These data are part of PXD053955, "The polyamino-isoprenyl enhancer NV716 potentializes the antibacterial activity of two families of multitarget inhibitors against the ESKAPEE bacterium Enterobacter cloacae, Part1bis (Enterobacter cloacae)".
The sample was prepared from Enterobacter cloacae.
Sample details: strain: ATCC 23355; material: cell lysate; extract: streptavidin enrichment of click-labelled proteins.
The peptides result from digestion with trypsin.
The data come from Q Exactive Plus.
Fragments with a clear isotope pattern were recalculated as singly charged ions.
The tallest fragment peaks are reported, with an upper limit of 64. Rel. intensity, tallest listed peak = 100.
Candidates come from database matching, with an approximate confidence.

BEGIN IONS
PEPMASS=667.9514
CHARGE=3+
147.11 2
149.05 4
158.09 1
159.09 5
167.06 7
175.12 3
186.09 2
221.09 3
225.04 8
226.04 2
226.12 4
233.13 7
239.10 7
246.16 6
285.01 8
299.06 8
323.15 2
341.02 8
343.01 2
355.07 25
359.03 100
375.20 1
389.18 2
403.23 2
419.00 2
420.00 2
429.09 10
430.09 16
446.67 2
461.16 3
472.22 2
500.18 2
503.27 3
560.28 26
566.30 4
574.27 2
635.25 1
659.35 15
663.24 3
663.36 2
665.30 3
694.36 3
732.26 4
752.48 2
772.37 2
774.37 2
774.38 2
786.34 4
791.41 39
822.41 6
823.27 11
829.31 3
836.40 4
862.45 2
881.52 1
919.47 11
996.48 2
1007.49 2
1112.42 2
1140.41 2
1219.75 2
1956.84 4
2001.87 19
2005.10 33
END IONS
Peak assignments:
147.11: y1+ +K
403.23: y4+ +NAA
566.30: y5+ +Y
694.36: y6+ +Q
791.41: y7+ +P
862.45: y8+ +A
919.47: y9+ +G
461.16: b3+ +YC[+57.0215]H
663.24: b5+ +MA
823.27: b6+ +C[+57.0215]
1140.41: b9+ +PYG
774.37: y7-NH3+
635.25: a5+
Best candidate: YC[+57.0215]HMAC[+57.0215]PYGAPQYNAAK
Estimated probability: 99%
Molecular formula: C87H124N24O25S3
Monoisotopic mass: 2000.8332 Da
Precursor error: -0.4 ppm
Backbone bonds with an ion: 10 of 16
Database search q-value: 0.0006
Measured neutral mass: 2000.832 Da
Residues whose order the peaks leave open: Y1-H3, M4-A5, P7-Y8, N14-A16